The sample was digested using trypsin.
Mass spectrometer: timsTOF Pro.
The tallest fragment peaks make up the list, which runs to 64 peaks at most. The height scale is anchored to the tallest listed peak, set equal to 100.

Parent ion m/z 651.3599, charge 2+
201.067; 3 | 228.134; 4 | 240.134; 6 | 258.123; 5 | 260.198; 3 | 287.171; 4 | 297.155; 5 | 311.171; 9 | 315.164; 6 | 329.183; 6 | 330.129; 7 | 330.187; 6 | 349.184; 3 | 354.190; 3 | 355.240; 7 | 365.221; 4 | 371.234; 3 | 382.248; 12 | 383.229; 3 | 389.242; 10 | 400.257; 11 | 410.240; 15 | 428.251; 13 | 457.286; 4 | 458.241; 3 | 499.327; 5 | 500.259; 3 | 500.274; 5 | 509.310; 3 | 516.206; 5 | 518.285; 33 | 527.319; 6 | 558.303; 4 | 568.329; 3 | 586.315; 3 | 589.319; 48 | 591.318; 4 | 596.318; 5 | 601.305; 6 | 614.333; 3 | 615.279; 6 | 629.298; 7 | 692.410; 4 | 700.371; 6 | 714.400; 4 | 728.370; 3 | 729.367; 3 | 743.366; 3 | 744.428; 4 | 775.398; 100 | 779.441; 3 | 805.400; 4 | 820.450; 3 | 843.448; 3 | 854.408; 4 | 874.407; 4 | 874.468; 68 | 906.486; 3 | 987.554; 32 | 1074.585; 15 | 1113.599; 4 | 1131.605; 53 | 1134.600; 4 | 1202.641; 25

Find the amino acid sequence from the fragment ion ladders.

The precursor at m/z 651.3599 with charge 2+ has a neutral mass of 1300.705 Da.

y series, C-terminal end first, starting from the mass of water plus a proton (19.018):
y2 260.198: +241.180 = tentatively K + L/I, order unknown
y3 389.242: +129.044 = E
y4 518.285: +129.043 = E
y5 589.319: +71.034 = A
y6 775.398: +186.079 = W
y7 874.468: +99.070 = V
y8 987.554: +113.086 = L/I
y9 1074.585: +87.031 = S
y10 1131.605: +57.020 = G
y11 1202.641: +71.036 = A
End of the y ladder to MH+: 99.07 = V

b ions in order from the N-terminus, measured from a proton (1.007):
b 228.134: +227.127 = tentatively A + R, or L/I + N, or Q + V, order unknown
b 315.164: +87.030 = S
b 428.251: +113.087 = L/I
b 527.319: +99.068 = V

Together the steps give VAGSLVWAEE[gap 241.180], with each open stretch written as its mass. L stands for leucine or isoleucine, which have the same mass.

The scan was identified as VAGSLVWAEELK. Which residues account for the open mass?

The gap of 241.180 is LK, calculated 241.179.
Its calculated mass is 1300.703 Da, and the precursor gives 1300.705.

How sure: almost certain, 99%
Fragment matches:
775.398  y6+
874.468  y7+
1131.605  y10+
589.319  y5+
518.285  y4+
987.554  y8+
1202.641  y11+
1074.585  y9+
410.240  b5-H2O+
428.251  b5+
400.257  a5+
389.242  y3+
330.129  int AEE
315.164  b4+
329.183  int AGSL
527.319  b6+
516.206  int WAEE
258.123  int WA
297.155  b4-H2O+
499.327  a6+
500.274  y4-H2O+
1113.599  y10-H2O+
228.134  b3+
287.171  a4+
260.198  y2+
509.310  b6-H2O+